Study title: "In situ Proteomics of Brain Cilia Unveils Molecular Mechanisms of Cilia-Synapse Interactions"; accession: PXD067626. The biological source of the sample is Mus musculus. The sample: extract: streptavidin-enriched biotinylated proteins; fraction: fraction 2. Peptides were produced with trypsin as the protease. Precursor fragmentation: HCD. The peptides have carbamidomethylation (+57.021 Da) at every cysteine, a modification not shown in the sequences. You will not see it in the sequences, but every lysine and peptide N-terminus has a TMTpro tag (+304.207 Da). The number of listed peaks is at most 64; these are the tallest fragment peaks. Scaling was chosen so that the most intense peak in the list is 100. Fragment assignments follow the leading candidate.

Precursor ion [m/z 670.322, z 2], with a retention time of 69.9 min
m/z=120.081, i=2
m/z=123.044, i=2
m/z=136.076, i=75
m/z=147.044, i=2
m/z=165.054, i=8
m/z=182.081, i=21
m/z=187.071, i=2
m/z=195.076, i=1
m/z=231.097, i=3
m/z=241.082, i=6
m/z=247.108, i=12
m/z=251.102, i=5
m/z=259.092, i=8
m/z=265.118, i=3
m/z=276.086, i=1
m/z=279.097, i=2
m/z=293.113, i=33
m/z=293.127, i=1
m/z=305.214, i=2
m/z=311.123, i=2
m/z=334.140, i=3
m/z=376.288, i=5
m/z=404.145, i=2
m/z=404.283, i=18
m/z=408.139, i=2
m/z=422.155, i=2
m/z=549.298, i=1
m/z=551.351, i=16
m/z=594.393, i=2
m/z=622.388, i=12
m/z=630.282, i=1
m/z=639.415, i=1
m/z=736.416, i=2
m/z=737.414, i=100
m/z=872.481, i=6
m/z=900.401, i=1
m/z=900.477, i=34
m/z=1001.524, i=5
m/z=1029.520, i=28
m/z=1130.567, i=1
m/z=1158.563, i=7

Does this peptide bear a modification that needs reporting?
Negative.

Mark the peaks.
y1+ +Y 182.081
y2+ +E 311.123
b1+ +V 404.283
b2+ +F 551.351
b3+ +A 622.388
b4+ +D 737.414
b5+ +Y 900.477
b6+ +E 1029.520
b7+ +E 1158.563
y2-H2O+ 293.113
y3-H2O+ 422.155
a1+ 376.288
a3+ 594.393
a5+ 872.481
a6+ 1001.524
a7+ 1130.567
int. AD 187.071
int. EE-CO 231.097
int. EE-H2O 241.082
int. DY-CO 251.102
int. EE 259.092
int. DY 279.097
int. FAD 334.140
int. DYE 408.139
F immonium 120.081
Y immonium 136.076
intact tag 305.214

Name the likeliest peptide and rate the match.
VFADYEEY (99%)

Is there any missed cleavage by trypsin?
None present.

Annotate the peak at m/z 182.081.
Peak m/z 182.081 -> y1+: the last residue (Y), charge 1+.

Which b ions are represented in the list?
b1, b2, b3, b4, b5, b6 and b7.

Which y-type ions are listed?
y1 and y2.